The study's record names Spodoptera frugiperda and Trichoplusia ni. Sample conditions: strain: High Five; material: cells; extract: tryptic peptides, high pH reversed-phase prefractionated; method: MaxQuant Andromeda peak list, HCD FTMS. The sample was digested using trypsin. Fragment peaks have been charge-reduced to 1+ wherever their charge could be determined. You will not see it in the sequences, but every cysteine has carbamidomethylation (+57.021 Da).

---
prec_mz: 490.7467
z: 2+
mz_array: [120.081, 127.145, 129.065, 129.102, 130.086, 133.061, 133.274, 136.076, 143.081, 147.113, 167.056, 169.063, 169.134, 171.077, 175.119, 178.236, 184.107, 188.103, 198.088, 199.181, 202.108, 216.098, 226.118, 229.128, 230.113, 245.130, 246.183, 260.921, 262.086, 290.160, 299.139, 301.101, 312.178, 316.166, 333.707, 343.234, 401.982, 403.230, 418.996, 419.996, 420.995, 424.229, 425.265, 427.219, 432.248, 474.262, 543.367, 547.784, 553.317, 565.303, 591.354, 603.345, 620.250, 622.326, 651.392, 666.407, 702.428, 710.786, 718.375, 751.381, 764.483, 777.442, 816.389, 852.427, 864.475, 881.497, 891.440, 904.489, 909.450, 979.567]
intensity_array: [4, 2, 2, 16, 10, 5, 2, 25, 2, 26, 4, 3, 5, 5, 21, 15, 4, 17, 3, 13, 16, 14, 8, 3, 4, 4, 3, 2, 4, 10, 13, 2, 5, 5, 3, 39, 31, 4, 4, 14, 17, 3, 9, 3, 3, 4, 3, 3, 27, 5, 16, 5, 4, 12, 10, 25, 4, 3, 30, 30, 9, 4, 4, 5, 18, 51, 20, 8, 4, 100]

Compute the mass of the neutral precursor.
979.479 Da, obtained as 2 × (m/z − 1.00728).

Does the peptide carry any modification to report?
No, nothing to report.

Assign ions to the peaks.
ion	m/z
y1+ +K	147.11
y2+ +V	246.18
y3+ +P	343.23
y5+ +TF	591.35
y6+ +C	751.38
y7+ +T	852.43
y8+ +G	909.45
b2+ +AG	129.07
b3+ +T	230.11
y1-H2O+	129.10
y1-NH3+	130.09
y8-H2O+	891.44
b6-H2O+	620.25
F immonium	120.08

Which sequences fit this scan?
AGTCTFPVK
Match probability: 99%

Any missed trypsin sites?
Missed sites: 0.